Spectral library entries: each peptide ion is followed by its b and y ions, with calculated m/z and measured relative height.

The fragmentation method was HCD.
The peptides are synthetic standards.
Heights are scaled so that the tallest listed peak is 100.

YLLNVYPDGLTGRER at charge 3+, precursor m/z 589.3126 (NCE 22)
175.119 0.4 <y1>
277.155 34.7 <b2>
390.239 6.2 <b3>
394.722 4.8 <y7(2+)>
452.236 1.2 <y8(2+)>
460.263 0.3 <y3>
500.762 12.7 <y9(2+)>
504.282 3.2 <b4>
582.294 49.6 <y10(2+)>
603.350 5.6 <b5>
631.828 21.7 <y11(2+)>
688.849 56.6 <y12(2+)>
745.392 100.0 <y13(2+)>
766.413 0.7 <b6>
788.437 1.4 <y7>
801.934 6.1 <y14(2+)>

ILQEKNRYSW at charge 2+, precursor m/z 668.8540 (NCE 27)
205.097 27.9 <y1>
227.175 39.4 <b2>
292.129 12.8 <y2>
355.234 23.0 <b3>
523.293 24.1 <b8(2+)>
555.770 79.3 <y8(2+)>
566.809 37.4 <b9(2+)>
612.312 100.0 <y9(2+)>
725.337 38.6 <y5>
853.432 46.3 <y6>
982.474 88.5 <y7>
1110.533 90.8 <y8>
1223.617 12.0 <y9>

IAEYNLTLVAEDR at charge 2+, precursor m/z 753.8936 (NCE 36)
175.119 56.9 <y1>
185.128 64.8 <b2>
290.146 27.6 <y2>
314.171 25.9 <b3>
490.226 26.0 <y4>
589.294 39.9 <y5>
702.378 38.1 <y6>
803.426 100.0 <y7>
916.510 45.7 <y8>
1030.553 53.8 <y9>
1193.616 41.6 <y10>
1322.659 19.2 <y11>
1393.696 13.8 <y12>

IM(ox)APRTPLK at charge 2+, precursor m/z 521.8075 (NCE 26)
147.113 42.1 <y1>
260.197 1.8 <y2>
261.127 44.8 <b2>
332.164 25.8 <b3>
343.686 2.3 <b6(2+)>
356.229 2.0 <y6(2+)>
357.250 9.6 <y3>
391.748 8.5 <y7(2+)>
448.755 10.1 <b8(2+)>
465.266 52.3 <y8(2+)>
585.318 3.6 <b5>
686.365 10.7 <b6>
711.451 53.1 <y6>
782.488 100.0 <y7>
896.502 62.3 <b8>
929.524 12.1 <y8>